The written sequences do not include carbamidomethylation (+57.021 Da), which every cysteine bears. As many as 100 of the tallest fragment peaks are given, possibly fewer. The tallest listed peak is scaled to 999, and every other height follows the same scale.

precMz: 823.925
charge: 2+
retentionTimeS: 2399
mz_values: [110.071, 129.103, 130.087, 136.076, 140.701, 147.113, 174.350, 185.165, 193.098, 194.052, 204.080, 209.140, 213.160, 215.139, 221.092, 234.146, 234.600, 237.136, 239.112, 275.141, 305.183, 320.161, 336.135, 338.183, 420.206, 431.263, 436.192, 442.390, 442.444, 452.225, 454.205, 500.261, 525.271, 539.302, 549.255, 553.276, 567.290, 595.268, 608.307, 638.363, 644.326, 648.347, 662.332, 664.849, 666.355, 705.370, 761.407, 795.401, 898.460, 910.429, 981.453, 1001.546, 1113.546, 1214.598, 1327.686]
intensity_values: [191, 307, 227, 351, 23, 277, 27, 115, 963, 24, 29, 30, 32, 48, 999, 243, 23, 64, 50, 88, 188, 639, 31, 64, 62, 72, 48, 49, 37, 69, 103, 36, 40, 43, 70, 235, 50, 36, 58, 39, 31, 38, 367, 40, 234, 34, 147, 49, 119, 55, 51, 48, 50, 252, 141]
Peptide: GYVLTNTHVIEDASK
Estimated confidence: 0.99
Molecular formula: C72H115N19O25
Explained intensity: 82%
Bond coverage: 14 of 14
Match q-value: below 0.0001
Protein match: Trypsin (FUT82_10710, A0A0B7GW20)
Order taken from the database: none
Matched peaks: 110.071 (immonium H), 129.103 (y1-H2O), 130.087 (y1-NH3), 136.076 (immonium Y), 147.113 (y1), 185.165 (VL-CO internal), 193.098 (a2), 209.140 (HV-CO internal), 213.160 (VL internal), 215.139 (LT internal), 221.092 (b2), 234.146 (y2), 237.136 (HV internal), 239.112 (TH internal), 305.183 (y3), 320.161 (b3), 338.183 (THV internal), 420.206 (y4), 452.225 (NTHV internal), 454.205 (TNTH internal), 500.261 (y9 2+), 549.255 (y5), 644.326 (y6-H2O), 648.347 (b6), 662.332 (y6), 705.370 (y13-NH3 2+), 761.407 (y7), 795.401 (y14 2+), 898.460 (y8), 1113.546 (y10), 1214.598 (y11), 1327.686 (y12)

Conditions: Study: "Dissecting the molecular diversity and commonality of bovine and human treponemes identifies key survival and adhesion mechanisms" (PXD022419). Sample conditions: material: cell pellet. Peptides were generated by digestion with trypsin. Instrument used: Q Exactive.